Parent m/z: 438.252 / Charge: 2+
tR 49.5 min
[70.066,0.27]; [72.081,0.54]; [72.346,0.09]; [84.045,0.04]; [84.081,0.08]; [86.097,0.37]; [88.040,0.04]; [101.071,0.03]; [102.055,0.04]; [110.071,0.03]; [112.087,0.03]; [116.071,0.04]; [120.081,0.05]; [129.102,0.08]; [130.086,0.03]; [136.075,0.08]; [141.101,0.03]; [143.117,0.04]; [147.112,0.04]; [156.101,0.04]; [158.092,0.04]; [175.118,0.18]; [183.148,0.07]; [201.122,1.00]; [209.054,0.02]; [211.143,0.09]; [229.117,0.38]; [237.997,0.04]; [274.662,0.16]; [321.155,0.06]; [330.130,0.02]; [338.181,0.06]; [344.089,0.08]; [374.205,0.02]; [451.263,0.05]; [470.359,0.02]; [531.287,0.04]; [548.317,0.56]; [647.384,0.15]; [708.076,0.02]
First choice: DIVPLYR (99%)
PTMs: none
Formula: C41H66N10O11
Calculated monoisotopic mass: 874.4913 Da
Intensity explained: 83%
Bond coverage: 5 of 6
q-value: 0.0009
From protein: Glycoside hydrolase, family 57 (NITMOv2_3743, A0A0K2GH10)
Position in protein: 194-200
Neutral mass: 874.489 Da
Order not fixed by the main ion series: D1-I2
Fragment annotation:
[70.066,0.27] "imm P"; [72.081,0.54] "imm V"; [72.346,0.09] "none"; [84.045,0.04] "none"; [84.081,0.08] "none"; [86.097,0.37] "imm L/I"; [88.040,0.04] "a1"; [101.071,0.03] "none"; [102.055,0.04] "none"; [110.071,0.03] "none"; [112.087,0.03] "imm R-NH3"; [116.071,0.04] "none"; [120.081,0.05] "none"; [129.102,0.08] "none"; [130.086,0.03] "none"; [136.075,0.08] "imm Y"; [141.101,0.03] "none"; [143.117,0.04] "none"; [147.112,0.04] "none"; [156.101,0.04] "none"; [158.092,0.04] "y1-NH3"; [175.118,0.18] "y1"; [183.148,0.07] "internal PL-CO"; [201.122,1.00] "a2"; [209.054,0.02] "none"; [211.143,0.09] "internal PL"; [229.117,0.38] "b2"; [237.997,0.04] "none"; [274.662,0.16] "y4 2+"; [321.155,0.06] "y2-NH3"; [330.130,0.02] "none"; [338.181,0.06] "y2"; [344.089,0.08] "none"; [374.205,0.02] "internal PLY"; [451.263,0.05] "y3"; [470.359,0.02] "none"; [531.287,0.04] "y4-NH3"; [548.317,0.56] "y4"; [647.384,0.15] "y5"; [708.076,0.02] "none"

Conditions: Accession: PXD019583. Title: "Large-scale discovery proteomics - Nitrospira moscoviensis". Sample origin: Nitrospira moscoviensis. Sample details: run type: fraction series; strain: M-1; genome: NZ_CP011801.1; material: cells; medium: NOB mineral salts medium with nitrite; setting: membrane bioreactor, steady state; extract: soluble protein fraction, high pH reversed-phase fractionated; fraction: high pH fraction 3. Proteins were subjected to digestion with trypsin. Source instrument: Q Exactive.